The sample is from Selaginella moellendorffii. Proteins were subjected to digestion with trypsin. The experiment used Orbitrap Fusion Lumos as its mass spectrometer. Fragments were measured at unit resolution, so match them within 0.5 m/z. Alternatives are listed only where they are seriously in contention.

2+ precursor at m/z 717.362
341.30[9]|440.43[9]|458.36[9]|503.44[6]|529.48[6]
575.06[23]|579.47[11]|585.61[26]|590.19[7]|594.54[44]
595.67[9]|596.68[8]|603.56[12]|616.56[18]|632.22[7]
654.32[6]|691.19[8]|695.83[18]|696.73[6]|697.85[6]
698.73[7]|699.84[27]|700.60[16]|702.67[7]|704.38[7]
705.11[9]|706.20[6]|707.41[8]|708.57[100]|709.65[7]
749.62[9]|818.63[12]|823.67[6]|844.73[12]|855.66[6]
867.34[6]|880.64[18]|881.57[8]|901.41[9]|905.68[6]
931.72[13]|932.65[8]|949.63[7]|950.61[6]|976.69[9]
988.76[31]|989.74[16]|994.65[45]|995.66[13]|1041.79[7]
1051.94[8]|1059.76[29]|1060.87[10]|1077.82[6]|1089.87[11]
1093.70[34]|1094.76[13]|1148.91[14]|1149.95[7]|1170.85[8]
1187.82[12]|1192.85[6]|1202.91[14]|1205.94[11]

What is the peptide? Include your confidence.
GLAVVNGDEWAFR [very high]

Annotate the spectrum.
341.30 (b4+), 440.43 (b5+), 579.47 (y4+), 594.54 (b7-NH3+), 595.67 (b7-NH3+ 13C), 823.67 (y6+), 855.66 (b9+), 880.64 (y7+), 881.57 (y7+ 13C), 976.69 (y8-H2O+), 994.65 (y8+), 995.66 (y8+ 13C), 1041.79 (b10+), 1093.70 (y9+), 1192.85 (y10+)

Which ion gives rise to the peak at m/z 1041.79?
Peak at m/z 1041.79, assigned b10+: the first 10 residues (GLAVVNGDEW), charge 1+.

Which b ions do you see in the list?
b4, b5, b9 and b10.

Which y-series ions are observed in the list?
y4, y6, y7, y8, y9 and y10.